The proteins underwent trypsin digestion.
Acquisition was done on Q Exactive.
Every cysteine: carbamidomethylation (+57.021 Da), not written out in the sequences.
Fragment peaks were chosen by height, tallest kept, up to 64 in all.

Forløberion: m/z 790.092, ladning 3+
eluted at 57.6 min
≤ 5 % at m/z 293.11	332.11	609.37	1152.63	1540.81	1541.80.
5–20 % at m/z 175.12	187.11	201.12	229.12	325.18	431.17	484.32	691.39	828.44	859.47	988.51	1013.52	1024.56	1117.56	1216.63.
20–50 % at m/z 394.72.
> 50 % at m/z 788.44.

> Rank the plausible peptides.
VSEDIGKVPVQVEEAPGFVVNR (very high)

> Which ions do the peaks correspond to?
y1 at 175.12, b2 at 187.11, DI-CO internal at 201.12, DI internal at 229.12, PVQ internal at 325.18, SED internal at 332.11, y7^2 at 394.72, b4 at 431.17, y6 at 691.39, y7 at 788.44, b8 at 828.44, y8 at 859.47, y9 at 988.51, b10 at 1024.56, y10 at 1117.56, b11 at 1152.63, y11 at 1216.63, y14 at 1540.81, y14 M+1 at 1541.80